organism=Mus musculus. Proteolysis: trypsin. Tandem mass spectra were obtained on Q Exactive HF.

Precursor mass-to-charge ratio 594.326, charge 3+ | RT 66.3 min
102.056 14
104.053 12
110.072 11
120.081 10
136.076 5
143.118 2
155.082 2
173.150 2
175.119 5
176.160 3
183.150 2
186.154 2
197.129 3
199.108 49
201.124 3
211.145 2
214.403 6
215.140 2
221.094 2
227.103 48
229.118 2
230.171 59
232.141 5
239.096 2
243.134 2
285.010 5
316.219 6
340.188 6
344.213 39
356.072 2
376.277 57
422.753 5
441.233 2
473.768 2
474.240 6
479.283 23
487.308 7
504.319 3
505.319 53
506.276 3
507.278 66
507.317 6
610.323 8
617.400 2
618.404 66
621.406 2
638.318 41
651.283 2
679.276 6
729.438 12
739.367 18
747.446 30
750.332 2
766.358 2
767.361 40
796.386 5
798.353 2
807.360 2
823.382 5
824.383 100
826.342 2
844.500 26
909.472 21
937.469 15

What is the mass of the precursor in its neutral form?
(m/z − 1.00728) × 3 = 1779.956 Da.

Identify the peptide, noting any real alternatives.
[TMT6plex]-NYMEGLPELEK[TMT6plex] - near certain

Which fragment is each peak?
immonium E (102.056), immonium M (104.053), immonium Y (136.076), LP-CO internal (183.150), PE-CO internal (199.108), LP internal (211.145), EL-CO internal (215.140), PE internal (227.103), intact tag (230.171), EL internal (243.134), a1 (316.219), LPE internal (340.188), b1 (344.213), y1 (376.277), y5++ (422.753), a2 (479.283), y2-H2O (487.308), y2 (505.319), b2 (507.278), a3 (610.323), y3 (618.404), b3 (638.318), y4-H2O (729.438), a4 (739.367), y4 (747.446), b4-NH3 (750.332), b4 (767.361), a5 (796.386), b5-NH3 (807.360), b5 (824.383), y5 (844.500), a6 (909.472), b6 (937.469)